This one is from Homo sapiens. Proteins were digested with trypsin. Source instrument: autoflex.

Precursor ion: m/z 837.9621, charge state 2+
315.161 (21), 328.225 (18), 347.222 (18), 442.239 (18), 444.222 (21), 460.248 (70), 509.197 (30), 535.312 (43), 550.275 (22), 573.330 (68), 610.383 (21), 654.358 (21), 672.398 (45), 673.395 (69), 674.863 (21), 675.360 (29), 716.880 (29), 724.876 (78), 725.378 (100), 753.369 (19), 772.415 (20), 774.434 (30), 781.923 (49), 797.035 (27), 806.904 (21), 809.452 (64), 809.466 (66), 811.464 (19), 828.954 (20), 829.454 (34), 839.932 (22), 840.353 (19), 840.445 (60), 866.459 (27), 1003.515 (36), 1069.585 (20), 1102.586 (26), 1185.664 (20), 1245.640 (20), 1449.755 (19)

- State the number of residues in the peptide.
  14 residues long.

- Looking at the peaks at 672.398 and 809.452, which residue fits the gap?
  A difference of 137.054 is observed; it matches histidine (H), residue mass 137.059.

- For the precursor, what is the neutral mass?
  Applying (m/z − 1.00728) × 2 yields 1673.910 Da.

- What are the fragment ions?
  {"y4": 460.25, "y5": 573.33, "y6": 672.40, "y7": 809.45, "y9(2+)": 535.31, "y12(2+)": 724.88, "b3": 328.23, "b6": 753.37, "b7": 866.46, "b8": 1003.52, "b9": 1102.59, "y3-17": 315.16, "y4-18": 442.24, "y13-18(2+)": 772.42, "a6": 725.38, "precursor-18(2+)": 828.95, "precursor-17(2+)": 829.45}

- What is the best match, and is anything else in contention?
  {"ILTYDFIHVIQQGK": "secure, 99%"}

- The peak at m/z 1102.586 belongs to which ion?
  m/z 1102.586 represents b9, namely the first 9 residues (ILTYDFIHV), charge 1+.

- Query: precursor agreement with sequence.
  The theoretical m/z is 837.9643, which gives an error of -2.7 ppm.

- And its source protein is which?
  Phosphatidylinositol 4,5-bisphosphate 3-kinase catalytic subunit beta isoform (PIK3CB, P42338), residues 959 to 972.